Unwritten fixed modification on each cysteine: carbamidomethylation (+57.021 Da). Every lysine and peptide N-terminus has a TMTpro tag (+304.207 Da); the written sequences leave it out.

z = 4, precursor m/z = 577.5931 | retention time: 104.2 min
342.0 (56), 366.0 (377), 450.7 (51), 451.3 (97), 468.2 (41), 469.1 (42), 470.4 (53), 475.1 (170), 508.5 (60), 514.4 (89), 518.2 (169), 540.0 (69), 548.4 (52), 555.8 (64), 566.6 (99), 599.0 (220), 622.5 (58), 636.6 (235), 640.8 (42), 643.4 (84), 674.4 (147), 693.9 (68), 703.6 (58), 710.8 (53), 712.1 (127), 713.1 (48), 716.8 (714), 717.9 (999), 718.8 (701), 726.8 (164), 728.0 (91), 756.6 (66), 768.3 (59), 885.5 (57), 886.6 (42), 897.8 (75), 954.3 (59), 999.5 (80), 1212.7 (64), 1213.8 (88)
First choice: SKRDPTEEIEILLR (98%)
Molecular formula: C89[13C]14H177N23[15N]4O31; Explained intensity: 28%; Cleavages seen: 7 of 13; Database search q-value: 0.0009; From protein: Ribosomal protein S6 kinase alpha-3 (RPS6KA3, P51812); Protein positions: 456-469; Taxon: Homo sapiens
Ions assigned:
514.4	y4
643.4	y5
756.6	y6
885.5	y7
1212.7	y10
548.4	b4++
712.1	b7++
475.1	b7+++
518.2	b8+++
897.8	b10++
599.0	b10+++
954.3	b11++
636.6	b11+++
674.4	b12+++
886.6	y7 iso1

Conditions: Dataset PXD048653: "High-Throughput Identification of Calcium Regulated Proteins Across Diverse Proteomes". This sample is of Homo sapiens origin. Recorded for this sample: strain: HEK293T; material: cell lysate, soluble fraction after heating; treatment: thermal gradient 42-62 °C (PISA); fraction: 3. Proteolysis was carried out with trypsin. The instrument was Orbitrap Eclipse, and the fragmentation method was CID. Low-resolution MS/MS; allow 0.5 m/z on fragment masses.